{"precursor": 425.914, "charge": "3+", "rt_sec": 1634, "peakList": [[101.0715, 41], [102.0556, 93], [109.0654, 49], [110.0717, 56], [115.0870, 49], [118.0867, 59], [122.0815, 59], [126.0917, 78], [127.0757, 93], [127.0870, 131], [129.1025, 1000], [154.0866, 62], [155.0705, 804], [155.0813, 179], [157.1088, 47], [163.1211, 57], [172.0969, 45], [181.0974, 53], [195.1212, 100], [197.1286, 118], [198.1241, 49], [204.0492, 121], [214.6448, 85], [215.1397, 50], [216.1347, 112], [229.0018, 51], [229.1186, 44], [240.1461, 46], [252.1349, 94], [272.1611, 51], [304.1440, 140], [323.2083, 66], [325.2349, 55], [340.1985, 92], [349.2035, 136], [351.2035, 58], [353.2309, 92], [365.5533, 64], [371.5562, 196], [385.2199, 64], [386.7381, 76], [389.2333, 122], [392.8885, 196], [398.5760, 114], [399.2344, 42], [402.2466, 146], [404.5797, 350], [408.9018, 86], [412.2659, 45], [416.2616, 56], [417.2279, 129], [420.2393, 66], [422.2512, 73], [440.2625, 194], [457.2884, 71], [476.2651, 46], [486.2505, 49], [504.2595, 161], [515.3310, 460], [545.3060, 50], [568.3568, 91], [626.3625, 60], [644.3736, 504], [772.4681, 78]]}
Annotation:
  101.0715 imm(Q)
  102.0556 imm(E)
  118.0867 y(1)
  229.1186 y(2)-NH3
  240.1461 b(2)-CH4SO
  304.1440 b(2)
  353.2309 b(3)-CH4SO
  385.2199 y(3)-NH3
  386.7381 y(6)^2+
  389.2333 a(3)
  399.2344 int. EIR
  402.2466 y(3)
  404.5797 p-CH4SO^3+
  417.2279 b(3)
  420.2393 p-NH3^3+
  440.2625 b(4)-CH4SO
  476.2651 a(4)
  486.2505 b(4)-H2O
  504.2595 b(4)
  515.3310 y(4)
  568.3568 b(5)-CH4SO
  626.3625 y(5)-H2O
  644.3736 y(5)
  772.4681 y(6)
Top hit: RM(+15.99)ISKEIRQV
Conf.: 0.99
Other contenders: none close
Mods: oxidation on M2 | Elemental formula: C53H98N18O16S | Monoisotopic mass: 1274.7129 Da | Share of listed intensity explained: 39% | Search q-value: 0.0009 | Species: Homo sapiens | Measured neutral mass: 1274.720 Da | Residues the ladder does not order: R1-M2, R8-Q9

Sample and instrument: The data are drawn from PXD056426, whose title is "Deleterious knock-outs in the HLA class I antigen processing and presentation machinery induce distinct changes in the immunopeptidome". Organism of origin: Homo sapiens. No protease step here; the peptides were measured undigested. MS2 spectra: HCD, acquired on Q Exactive HF.